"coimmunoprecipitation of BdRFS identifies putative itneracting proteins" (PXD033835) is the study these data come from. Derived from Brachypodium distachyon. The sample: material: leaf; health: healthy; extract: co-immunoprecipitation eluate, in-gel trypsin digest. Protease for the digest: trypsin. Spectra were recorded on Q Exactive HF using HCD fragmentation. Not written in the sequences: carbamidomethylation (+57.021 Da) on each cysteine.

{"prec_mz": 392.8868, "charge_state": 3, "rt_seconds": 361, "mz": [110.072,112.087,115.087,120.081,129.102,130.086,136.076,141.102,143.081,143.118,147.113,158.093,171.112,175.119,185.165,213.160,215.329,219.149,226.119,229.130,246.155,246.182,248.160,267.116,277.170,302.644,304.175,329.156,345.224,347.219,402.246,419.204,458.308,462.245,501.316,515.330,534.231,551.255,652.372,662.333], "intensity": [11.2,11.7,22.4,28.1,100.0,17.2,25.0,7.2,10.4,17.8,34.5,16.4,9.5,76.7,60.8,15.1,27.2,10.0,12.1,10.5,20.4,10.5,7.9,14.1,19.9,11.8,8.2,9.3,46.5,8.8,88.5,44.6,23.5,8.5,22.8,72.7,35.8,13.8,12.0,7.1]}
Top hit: RFDDKGLVAR
Estimated confidence: near certain
Mods: none | Elemental formula: C51H85N17O15 | Calculated mass: 1175.6411 Da | Precursor mass error: -2.2 ppm | Bond coverage: 8 of 9 | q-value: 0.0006 | Protein: non-specific serine/threonine protein kinase (LOC100830800, I1GS06) | Location: 31-40 | Taxon: Brachypodium distachyon
Fragment ions: [(175.119, "y1"), (515.330, "y5"), (345.224, "y3"), (419.204, "b3"), (534.231, "b4"), (120.081, "imm F"), (458.308, "y4"), (246.155, "y2"), (158.093, "y1-17"), (112.087, "imm R-17"), (229.130, "y2-17"), (304.175, "b2"), (662.333, "b5")]